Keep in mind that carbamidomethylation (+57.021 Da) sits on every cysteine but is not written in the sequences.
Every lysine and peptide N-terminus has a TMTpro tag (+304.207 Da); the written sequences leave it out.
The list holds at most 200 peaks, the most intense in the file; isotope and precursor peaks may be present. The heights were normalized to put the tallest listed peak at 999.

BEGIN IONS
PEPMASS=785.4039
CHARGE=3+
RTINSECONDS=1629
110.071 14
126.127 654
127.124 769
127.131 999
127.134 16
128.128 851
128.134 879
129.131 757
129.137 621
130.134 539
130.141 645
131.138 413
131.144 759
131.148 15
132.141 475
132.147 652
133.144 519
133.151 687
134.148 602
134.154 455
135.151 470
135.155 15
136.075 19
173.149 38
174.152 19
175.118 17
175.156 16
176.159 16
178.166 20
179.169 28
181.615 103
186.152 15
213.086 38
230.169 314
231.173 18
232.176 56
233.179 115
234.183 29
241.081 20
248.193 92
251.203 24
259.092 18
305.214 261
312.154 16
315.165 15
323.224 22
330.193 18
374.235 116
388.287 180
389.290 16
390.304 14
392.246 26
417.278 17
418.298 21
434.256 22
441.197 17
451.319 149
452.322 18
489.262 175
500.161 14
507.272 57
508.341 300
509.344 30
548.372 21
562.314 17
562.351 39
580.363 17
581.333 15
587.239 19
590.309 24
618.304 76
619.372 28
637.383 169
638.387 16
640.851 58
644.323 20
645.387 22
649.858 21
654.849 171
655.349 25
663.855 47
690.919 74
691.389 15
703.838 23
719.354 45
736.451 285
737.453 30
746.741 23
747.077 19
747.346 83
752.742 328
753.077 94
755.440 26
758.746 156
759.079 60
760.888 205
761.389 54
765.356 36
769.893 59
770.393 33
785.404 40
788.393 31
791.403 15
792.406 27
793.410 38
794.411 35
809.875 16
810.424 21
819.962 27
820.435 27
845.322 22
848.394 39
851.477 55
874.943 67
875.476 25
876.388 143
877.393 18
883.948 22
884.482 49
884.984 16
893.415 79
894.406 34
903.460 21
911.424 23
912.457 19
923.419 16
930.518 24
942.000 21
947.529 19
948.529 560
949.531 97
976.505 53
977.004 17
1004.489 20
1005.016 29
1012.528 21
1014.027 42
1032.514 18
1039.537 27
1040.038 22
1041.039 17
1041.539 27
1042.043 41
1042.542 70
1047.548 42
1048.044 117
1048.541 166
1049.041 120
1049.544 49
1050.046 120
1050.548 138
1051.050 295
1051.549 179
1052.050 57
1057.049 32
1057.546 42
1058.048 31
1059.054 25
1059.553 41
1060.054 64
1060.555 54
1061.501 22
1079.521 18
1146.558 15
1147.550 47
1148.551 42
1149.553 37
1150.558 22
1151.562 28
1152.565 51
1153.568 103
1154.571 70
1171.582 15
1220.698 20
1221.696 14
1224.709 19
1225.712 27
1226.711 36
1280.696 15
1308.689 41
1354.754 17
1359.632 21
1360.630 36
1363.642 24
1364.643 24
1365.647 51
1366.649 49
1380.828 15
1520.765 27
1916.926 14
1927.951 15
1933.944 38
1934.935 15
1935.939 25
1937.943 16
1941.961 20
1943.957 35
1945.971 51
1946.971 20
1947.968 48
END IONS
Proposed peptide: S(+79.97)DEEEKPDVEGK (0.99)
Elemental formula: C79[13C]21H164N17[15N]6O38P | Theoretical neutral mass: 2353.1872 Da | From protein: Transcription elongation factor A protein-like 3 (TCEAL3, Q969E4) | Protein positions: 30-41 | Species: Homo sapiens | Order taken from the database: none
Labelled peaks:
m/z 126.127: reporter ion
m/z 127.124: reporter ion
m/z 127.131: reporter ion
m/z 127.134: reporter ion
m/z 128.128: reporter ion
m/z 128.134: reporter ion
m/z 129.131: reporter ion
m/z 129.137: reporter ion
m/z 130.134: reporter ion
m/z 130.141: reporter ion
m/z 131.138: reporter ion
m/z 131.144: reporter ion
m/z 131.148: reporter ion
m/z 132.141: reporter ion
m/z 132.147: reporter ion
m/z 133.144: reporter ion
m/z 133.151: reporter ion
m/z 134.148: reporter ion
m/z 134.154: reporter ion
m/z 135.151: reporter ion
m/z 135.155: reporter ion
m/z 213.086: int. PD
m/z 241.081: int. EE-H2O
m/z 259.092: int. EE
m/z 305.214: whole tag
m/z 312.154: int. PDV
m/z 441.197: int. PDVE
m/z 451.319: y1
m/z 452.322: y1 iso1
m/z 489.262: b2-H3PO4
m/z 508.341: y2
m/z 509.344: y2 iso1
m/z 562.351: int. EK
m/z 587.239: b2
m/z 618.304: b3-H3PO4
m/z 619.372: y3-H2O
m/z 637.383: y3
m/z 638.387: y3 iso1
m/z 645.387: int. KPD
m/z 654.849: b6-H3PO4^2
m/z 655.349: b6-H3PO4^2 iso1
m/z 690.919: y7^2
m/z 691.389: int. EEK
m/z 703.838: b6^2
m/z 736.451: y4
m/z 737.453: y4 iso1
m/z 747.346: b4-H3PO4
m/z 752.742: precursor-H3PO4^3
m/z 753.077: precursor-H3PO4^3 iso1
m/z 755.440: y8^2
m/z 760.888: b8-H3PO4^2
m/z 761.389: b8-H3PO4^2 iso1
m/z 785.404: precursor^3
m/z 809.875: b8^2
m/z 810.424: b9-H3PO4^2
m/z 819.962: y9^2
m/z 820.435: int. EEEK
m/z 845.322: b4
m/z 851.477: y5
m/z 874.943: b10-H3PO4^2
m/z 875.476: y10-H2O^2
m/z 876.388: b5-H3PO4
m/z 877.393: b5-H3PO4 iso1
m/z 884.482: y10^2
m/z 884.984: y10^2 iso1
m/z 903.460: b11-H3PO4^2
m/z 930.518: y6-H2O
m/z 942.000: y11^2
m/z 948.529: y6
m/z 949.531: y6 iso1
m/z 1308.689: b6-H3PO4
m/z 1380.828: y7
m/z 1520.765: b8-H3PO4

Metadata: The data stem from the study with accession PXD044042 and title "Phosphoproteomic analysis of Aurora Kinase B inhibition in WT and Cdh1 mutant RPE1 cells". Species sampled: Homo sapiens. Sample details: strain: RPE1; material: cells; tmt mix: wild type and Cdh1 mutant, barasertib and untreated. The sample was digested using trypsin. Fragmentation by HCD; spectra measured on Orbitrap Eclipse.